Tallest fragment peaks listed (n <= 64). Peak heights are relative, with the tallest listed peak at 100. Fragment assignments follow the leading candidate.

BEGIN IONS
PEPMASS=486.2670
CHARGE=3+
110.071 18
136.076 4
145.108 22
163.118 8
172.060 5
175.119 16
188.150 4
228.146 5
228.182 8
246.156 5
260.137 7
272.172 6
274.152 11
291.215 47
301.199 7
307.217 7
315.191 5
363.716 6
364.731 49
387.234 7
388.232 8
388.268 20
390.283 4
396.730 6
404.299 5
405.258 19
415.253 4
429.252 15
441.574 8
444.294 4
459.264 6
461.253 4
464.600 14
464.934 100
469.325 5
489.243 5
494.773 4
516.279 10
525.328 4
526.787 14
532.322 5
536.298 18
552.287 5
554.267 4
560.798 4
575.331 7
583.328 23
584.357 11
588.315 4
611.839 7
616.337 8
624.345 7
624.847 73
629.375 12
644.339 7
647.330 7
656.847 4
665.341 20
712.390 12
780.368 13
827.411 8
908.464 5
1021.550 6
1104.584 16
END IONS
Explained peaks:
mz,ion
291.215,y1
145.108,whole tag
388.268,y2
629.375,y5
274.152,b1
516.279,b3
644.339,b4
387.234,b2
363.716,y6++
532.322,y4
246.156,a1
315.191,y5++
Possible peptides:
* (+144.10)-EIEQSPPGSPK(+144.10) - 99%
PTMs: an iTRAQ 4-plex tag on the N-terminus and an iTRAQ 4-plex tag on K11
Elemental formula: C58[13C]6H105N15[15N]2O21
Error: -1.5 ppm
Explained intensity: 20%
Neutral mass: 1455.779 Da

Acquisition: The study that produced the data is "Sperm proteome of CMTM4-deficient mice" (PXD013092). The specimen is from Mus musculus. Sample conditions: material: sperm; itraq mix: Cmtm4 knockout and wild type. The peptides come from proteins digested with trypsin. The data come from Q Exactive.